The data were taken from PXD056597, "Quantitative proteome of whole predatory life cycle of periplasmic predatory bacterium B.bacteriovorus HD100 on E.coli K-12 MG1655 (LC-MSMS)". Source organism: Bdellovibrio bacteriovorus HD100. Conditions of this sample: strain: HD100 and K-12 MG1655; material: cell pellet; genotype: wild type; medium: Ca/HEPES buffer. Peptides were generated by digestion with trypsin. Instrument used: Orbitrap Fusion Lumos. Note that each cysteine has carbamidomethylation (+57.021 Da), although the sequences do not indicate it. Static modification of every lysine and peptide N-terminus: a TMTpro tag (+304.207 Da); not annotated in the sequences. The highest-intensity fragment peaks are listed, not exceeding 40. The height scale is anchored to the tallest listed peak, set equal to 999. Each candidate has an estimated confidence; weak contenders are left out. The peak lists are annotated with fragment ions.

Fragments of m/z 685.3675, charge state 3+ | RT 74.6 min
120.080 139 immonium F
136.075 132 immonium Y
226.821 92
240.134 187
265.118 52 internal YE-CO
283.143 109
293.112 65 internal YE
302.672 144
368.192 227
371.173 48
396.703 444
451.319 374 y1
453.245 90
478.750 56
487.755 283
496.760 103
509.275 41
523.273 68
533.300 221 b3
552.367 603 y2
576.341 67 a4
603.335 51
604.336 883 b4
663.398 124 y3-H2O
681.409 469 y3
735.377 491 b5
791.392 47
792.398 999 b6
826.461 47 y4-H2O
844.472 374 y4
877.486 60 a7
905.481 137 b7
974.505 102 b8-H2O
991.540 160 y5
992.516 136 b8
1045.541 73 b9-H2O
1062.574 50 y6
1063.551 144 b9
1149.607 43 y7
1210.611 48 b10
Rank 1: GGNAMGLSAFYETK (0.99)
Modifications: only the fixed ones | Elemental formula: C79[13C]14H146N18[15N]4O27S | Mass error: +0.3 ppm | Share of listed intensity explained: 75% | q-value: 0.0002 | Source protein: Uncharacterized protein (Bd0674, Q6MQ13) | Residues: 187-200 | Organism: Bdellovibrio bacteriovorus | Observed mass: 2053.081 Da | Residues whose order the peaks leave open: G1-N3